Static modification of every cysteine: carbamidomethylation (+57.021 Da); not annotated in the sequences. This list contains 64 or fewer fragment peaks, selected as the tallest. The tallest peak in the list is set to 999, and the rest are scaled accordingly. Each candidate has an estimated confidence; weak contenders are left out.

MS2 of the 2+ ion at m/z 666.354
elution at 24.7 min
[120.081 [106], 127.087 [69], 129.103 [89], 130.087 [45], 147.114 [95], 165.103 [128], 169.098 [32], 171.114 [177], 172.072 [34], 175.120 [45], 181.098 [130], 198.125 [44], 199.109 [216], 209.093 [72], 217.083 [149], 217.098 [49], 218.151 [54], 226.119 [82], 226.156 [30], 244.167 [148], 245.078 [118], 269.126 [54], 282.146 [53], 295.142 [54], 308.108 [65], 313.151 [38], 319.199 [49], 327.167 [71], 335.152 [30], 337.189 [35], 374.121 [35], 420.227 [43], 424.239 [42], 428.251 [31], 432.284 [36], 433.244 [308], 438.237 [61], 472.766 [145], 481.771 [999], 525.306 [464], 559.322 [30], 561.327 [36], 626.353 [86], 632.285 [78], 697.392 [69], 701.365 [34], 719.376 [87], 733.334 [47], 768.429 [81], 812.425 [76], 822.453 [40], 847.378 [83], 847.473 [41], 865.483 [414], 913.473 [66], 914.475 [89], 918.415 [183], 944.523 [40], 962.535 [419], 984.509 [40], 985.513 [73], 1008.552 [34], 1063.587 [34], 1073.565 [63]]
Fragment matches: 147.114 [y1]; 244.167 [y2]; 428.251 [y4]; 525.306 [y5]; 626.353 [y6]; 697.392 [y7]; 768.429 [y8]; 865.483 [y9]; 433.244 [y9^2]; 962.535 [y10]; 481.771 [y10^2]; 1063.587 [y11]; 172.072 [b2]; 269.126 [b3]; 129.103 [y1-H2O]; 130.087 [y1-NH3]; 226.156 [y2-H2O]; 847.473 [y9-H2O]; 424.239 [y9-H2O^2]; 944.523 [y10-H2O]; 472.766 [y10-H2O^2]; 169.098 [int. AP]; 171.114 [int. PT-CO]; 181.098 [int. PT-H2O]; 199.109 [int. PT]; 282.146 [int. PPS]; 337.189 [int. PPAA]; 438.237 [int. PPAAT]
Rank 1: [Carbamyl]-GAPTPPAATPPSPK
Conf.: secure, 99%
Alternative assignments: none
Modified residues: carbamylation on the N-terminus; Theoretical neutral mass: 1330.6881 Da; Matched intensity: 65%; Neutral mass: 1330.693 Da; Order not shown by the fragments: G1-A2, P11-S12

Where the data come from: The sample comes from Homo sapiens. Experimental condition: clinical group: histologically normal; time: adult; material: heart; extract: basic reversed-phase peptide fractionation; method: basic reversed-phase fractionation, LTQ Orbitrap Velos; fraction: 23. Enzyme: trypsin. Dissociation method: HCD.